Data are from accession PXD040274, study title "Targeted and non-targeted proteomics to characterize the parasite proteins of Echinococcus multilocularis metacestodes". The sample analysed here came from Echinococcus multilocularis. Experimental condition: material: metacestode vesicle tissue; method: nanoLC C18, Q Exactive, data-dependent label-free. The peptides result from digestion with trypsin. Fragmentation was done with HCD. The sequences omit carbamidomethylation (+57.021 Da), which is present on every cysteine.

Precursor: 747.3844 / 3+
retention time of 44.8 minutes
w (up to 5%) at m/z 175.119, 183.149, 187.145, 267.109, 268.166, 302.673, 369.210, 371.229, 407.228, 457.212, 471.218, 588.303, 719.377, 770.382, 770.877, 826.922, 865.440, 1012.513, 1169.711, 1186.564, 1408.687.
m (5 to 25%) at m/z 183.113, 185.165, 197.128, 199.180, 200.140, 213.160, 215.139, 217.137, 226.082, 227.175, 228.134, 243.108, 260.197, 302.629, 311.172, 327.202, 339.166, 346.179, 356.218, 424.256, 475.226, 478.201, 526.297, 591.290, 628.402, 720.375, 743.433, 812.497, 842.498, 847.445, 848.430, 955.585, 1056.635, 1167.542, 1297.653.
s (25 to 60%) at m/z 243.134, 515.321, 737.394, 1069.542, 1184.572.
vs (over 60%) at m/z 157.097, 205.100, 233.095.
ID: TMLELLNQLDGFQPNHEIK (confident, 99%)
PTMs: none
Chemical formula: C99H158N26O31S
Monoisotopic mass: 2239.1307 Da
Precursor mass error: +0.3 ppm
Intensity explained: 63%
Backbone bonds with an ion: 12 of 18
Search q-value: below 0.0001
Precursor neutral mass: 2239.131 Da
Residues whose order the peaks leave open: T1-M2, N7-Q8, F12-Q13, P14-N15, H16-E17, I18-K19
Peak annotations: 260.197 = y2; 526.297 = y4; 737.394 = y6; 1012.513 = y8; 1069.542 = y9; 1184.572 = y10; 1297.653 = y11; 770.382 = y13^2; 826.922 = y14^2; 233.095 = b2; 346.179 = b3; 475.226 = b4; 588.303 = b5; 371.229 = y3-H2O; 719.377 = y6-H2O; 847.445 = y7-H2O; 848.430 = y7-NH3; 1167.542 = y10-NH3; 1408.687 = y12-NH3; 457.212 = b4-H2O; 205.100 = a2; 199.180 = LL-CO internal; 200.140 = LN-CO internal; 215.139 = LE-CO internal; 227.175 = LL internal; 228.134 = LN internal; 243.108 = NQ internal; 243.134 = LE internal; 267.109 = HE internal; 356.218 = LEL internal; 471.218 = NQLD internal; 478.201 = PNHE internal; 591.290 = PNHEI internal; 770.877 = y13^2+i